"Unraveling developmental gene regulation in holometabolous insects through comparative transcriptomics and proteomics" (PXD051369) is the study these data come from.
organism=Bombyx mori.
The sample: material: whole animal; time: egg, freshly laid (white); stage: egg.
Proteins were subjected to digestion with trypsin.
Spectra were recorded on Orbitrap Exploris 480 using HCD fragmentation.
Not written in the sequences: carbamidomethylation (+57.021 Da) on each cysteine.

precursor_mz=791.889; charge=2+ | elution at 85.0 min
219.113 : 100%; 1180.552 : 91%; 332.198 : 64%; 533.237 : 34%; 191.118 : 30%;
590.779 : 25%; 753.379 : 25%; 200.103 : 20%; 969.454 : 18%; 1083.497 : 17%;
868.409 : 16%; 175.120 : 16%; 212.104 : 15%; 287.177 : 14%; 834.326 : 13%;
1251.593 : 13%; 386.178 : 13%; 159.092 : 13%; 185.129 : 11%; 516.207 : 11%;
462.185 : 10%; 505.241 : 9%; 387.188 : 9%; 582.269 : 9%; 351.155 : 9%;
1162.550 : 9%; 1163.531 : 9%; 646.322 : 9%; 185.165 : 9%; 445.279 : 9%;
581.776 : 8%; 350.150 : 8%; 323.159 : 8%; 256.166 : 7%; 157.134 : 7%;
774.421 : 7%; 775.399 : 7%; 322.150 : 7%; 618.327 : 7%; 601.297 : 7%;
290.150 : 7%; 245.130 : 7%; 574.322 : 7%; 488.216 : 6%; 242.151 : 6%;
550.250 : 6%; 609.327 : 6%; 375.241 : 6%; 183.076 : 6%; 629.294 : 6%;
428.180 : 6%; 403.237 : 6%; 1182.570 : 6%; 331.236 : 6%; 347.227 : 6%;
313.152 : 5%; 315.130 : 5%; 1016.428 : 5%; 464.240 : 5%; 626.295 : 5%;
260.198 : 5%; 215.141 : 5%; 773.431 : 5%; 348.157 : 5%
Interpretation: FALAPNTDGSFDTVK
Assignment confidence: 0.99
Modified residues: none
Elemental formula: C71H107N17O24
Calculated monoisotopic mass: 1581.7675 Da
Intensity explained: 60%
Backbone bonds with an ion: 9 of 14
Stretches of unproven order: F1-A2, G9-S10, F11-D12, T13-K15
Annotation: int AL-CO (157.134), int AL (185.129), a(2)+ (191.118), int PN (212.104), b(2)+ (219.113), int ALA (256.166), int PNT (313.152), b(3)+ (332.198), y(3)+ (347.227), a(4)+ (375.241), b(4)+ (403.237), int PNTD (428.180), y(11)-H2O++ (581.776), y(11)-NH3++ (582.269), y(11)++ (590.779), y(5)+ (609.327), y(12)++ (626.295), y(7)+ (753.379), y(8)+ (868.409), y(9)+ (969.454), y(10)+ (1083.497), y(11)-H2O+ (1162.550), y(11)-NH3+ (1163.531), y(11)+ (1180.552), y(12)+ (1251.593)